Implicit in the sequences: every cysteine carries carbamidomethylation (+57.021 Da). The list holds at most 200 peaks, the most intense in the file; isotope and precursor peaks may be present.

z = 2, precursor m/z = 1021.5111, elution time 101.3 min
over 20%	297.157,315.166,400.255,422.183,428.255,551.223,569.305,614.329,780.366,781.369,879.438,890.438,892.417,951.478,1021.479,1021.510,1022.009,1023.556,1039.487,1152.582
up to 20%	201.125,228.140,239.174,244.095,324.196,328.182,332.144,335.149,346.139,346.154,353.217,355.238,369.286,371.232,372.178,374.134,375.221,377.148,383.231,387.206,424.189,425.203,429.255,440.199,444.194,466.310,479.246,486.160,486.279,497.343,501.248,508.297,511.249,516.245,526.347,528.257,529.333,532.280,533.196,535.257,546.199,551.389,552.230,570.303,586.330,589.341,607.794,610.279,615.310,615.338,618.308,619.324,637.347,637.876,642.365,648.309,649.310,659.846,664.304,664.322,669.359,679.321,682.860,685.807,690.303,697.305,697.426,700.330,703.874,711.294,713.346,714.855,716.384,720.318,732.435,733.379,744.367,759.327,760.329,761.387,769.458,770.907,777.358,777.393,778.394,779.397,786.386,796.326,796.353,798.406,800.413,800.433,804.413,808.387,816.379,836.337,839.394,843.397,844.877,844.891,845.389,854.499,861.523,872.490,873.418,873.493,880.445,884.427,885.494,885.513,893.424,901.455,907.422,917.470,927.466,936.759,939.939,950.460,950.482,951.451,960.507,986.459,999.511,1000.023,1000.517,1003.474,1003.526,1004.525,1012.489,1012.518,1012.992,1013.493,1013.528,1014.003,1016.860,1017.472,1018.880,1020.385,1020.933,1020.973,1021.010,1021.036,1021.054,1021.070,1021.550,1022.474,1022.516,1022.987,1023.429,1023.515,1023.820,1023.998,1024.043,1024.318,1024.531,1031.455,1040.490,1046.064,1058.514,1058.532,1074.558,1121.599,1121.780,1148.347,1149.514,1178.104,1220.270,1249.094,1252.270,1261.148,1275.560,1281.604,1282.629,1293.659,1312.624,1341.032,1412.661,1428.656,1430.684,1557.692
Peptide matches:
* LSNIWFEIFDLIESCR (high, 99%)
Modified residues: only the fixed ones
Elemental formula: C94H140N22O27S
Precursor mass error: +4.8 ppm
Matched intensity: 31%
Order taken from the database: L1-S2, C15-R16
What each peak is:
- 201.125: b2
- 297.157: b3-H2O
- 315.166: b3
- 335.149: y2
- 400.255: a4
- 422.183: y3
- 428.255: b4
- 429.255: b4 M+1
- 501.248: int(SNIW)
- 511.249: y8-H2O++
- 551.223: y4
- 552.230: y4 M+1
- 586.330: a5
- 614.329: b5
- 615.338: b5 M+1
- 664.304: y5
- 714.855: y11++
- 744.367: b6-NH3
- 761.387: b6
- 777.393: y6
- 778.394: y6 M+1
- 873.418: b7-NH3
- 890.438: b7
- 892.417: y7
- 893.424: y7 M+1
- 1003.526: b8
- 1004.525: b8 M+1
- 1012.489: precursor-H2O++
- 1012.992: precursor-H2O++ M+1
- 1013.493: precursor-H2O++ M+2
- 1014.003: precursor-H2O++ M+3
- 1021.510: precursor++
- 1022.009: precursor++ M+1
- 1022.516: precursor++ M+2
- 1039.487: y8
- 1040.490: y8 M+1
- 1152.582: y9
- 1281.604: y10

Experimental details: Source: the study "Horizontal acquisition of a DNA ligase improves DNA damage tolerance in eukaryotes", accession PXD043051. Sample organism: Adineta vaga. Bdelloid rotifer Adineta vaga was exposed to X-ray radiation and its soluble proteome was compared with non-irradiated animals at several times after irradiation. The aim was to find proteins induced by ionizing radiation, such as a horizontally acquired DNA ligase. Experimental condition: material: whole animal soluble protein extract. Protease for the digest: trypsin. The instrument used was timsTOF Pro.